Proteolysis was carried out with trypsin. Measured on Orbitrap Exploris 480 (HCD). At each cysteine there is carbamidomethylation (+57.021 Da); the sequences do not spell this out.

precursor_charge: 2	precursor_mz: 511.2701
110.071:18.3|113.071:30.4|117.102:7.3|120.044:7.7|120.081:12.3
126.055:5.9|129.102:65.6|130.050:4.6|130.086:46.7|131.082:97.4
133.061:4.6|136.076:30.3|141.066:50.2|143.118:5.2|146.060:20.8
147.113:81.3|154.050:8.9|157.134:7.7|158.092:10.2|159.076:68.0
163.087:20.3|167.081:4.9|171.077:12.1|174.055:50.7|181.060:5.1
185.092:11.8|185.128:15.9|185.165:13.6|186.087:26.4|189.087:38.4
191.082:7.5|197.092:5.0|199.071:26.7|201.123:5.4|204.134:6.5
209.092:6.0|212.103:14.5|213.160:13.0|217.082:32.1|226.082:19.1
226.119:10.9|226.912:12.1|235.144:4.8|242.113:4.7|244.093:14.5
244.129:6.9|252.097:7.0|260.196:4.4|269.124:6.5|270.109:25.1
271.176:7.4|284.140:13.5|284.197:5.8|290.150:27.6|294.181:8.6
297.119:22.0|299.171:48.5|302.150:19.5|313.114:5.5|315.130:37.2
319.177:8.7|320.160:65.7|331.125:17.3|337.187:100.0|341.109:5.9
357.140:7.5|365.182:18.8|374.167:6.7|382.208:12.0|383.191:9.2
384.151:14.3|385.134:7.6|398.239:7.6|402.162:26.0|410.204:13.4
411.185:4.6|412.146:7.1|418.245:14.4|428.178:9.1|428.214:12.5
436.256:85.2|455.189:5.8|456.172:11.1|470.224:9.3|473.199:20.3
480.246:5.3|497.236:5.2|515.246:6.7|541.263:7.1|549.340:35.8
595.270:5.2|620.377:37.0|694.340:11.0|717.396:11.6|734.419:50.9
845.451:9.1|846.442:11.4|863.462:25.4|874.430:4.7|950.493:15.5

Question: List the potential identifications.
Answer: ASENAIVW(kyn)K
Reliability: strong

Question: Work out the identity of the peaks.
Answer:
129.102	y1-H2O
130.086	y1-NH3
131.082	a2
141.066	b2-H2O
147.113	y1
157.134	int(AI-CO)
158.092	int(NA-CO)
159.076	b2
185.128	int(AI)
185.165	int(IV-CO)
186.087	int(NA)
189.087	int(SE-CO)
199.071	int(SE-H2O)
213.160	int(IV)
217.082	int(SE)
226.082	int(EN-H2O)
244.093	int(EN)
270.109	b3-H2O
284.197	int(AIV)
290.150	int(VW(kyn))
297.119	int(ENA-H2O)
299.171	int(NAI)
313.114	int(SEN-H2O)
315.130	int(ENA)
319.177	y2-H2O
320.160	y2-NH3
331.125	int(SEN)
337.187	y2
374.167	a4
384.151	b4-H2O
385.134	b4-NH3
398.239	int(NAIV)
402.162	b4
418.245	y3-H2O
428.214	int(ENAI)
436.256	y3
455.189	b5-H2O
456.172	b5-NH3
473.199	b5
549.340	y4
620.377	y5
717.396	y6-NH3
734.419	y6
845.451	y7-H2O
846.442	y7-NH3
863.462	y7
950.493	y8

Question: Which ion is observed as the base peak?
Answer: m/z 337.187 is identified as y2, representing the last 2 residues (WK), charge 1+.

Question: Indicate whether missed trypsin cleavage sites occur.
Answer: Zero missed sites.

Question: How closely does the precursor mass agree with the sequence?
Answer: The m/z calculates to 511.2693, so the error is +1.6 ppm.